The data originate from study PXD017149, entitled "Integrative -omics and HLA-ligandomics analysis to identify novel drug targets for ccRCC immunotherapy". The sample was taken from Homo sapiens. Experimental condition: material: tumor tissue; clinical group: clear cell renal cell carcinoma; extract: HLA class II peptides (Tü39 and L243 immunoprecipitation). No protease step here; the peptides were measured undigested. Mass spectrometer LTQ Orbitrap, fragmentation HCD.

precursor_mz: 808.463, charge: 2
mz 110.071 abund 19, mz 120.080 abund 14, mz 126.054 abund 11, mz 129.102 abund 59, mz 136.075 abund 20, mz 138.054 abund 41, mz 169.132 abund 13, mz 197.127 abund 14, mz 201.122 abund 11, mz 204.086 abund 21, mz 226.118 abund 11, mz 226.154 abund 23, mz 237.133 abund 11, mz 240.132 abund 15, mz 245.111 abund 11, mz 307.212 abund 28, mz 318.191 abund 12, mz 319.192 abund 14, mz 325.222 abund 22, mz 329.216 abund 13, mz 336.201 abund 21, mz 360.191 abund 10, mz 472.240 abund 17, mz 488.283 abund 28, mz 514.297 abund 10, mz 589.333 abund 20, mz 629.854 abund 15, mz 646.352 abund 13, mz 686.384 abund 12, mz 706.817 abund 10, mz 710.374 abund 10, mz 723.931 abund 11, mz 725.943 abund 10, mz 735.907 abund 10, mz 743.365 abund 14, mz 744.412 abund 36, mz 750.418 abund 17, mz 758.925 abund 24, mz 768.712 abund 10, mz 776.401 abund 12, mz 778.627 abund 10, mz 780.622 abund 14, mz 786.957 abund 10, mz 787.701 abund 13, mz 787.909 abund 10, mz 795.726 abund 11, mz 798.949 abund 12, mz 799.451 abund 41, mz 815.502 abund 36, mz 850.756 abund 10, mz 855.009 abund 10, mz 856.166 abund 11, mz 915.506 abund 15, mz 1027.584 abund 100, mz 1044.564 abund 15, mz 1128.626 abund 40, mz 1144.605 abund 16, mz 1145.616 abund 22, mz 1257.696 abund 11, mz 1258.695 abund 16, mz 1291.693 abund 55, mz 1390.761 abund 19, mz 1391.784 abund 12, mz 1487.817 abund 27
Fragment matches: 1027.584 y9; 1291.693 y11; 799.451 prec-H2O++; 1128.626 y10; 815.502 y7; 744.412 y13++; 307.212 b3-H2O; 488.283 b4; 1487.817 y13; 226.154 b2; 325.222 b3; 136.075 imm. Y; 589.333 b5; 1390.761 y12; 197.127 internal PV; 646.352 y11++; 169.132 internal PV-CO; 686.384 b6; 514.297 y9++; 360.191 internal PVY
Ranking: {"KPVYTPDQSVKVRV": "99%"}
Calculated monoisotopic mass: 1614.9093 Da
Share of listed intensity explained: 46%
Backbone bonds with an ion: 7 of 13
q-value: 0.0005
Protein: Complement C5 (C5, P01031)
Position in protein: 132-145
Protein's organism: Homo sapiens
Neutral mass: 1614.911 Da
Residues the ladder does not order: Q8-V14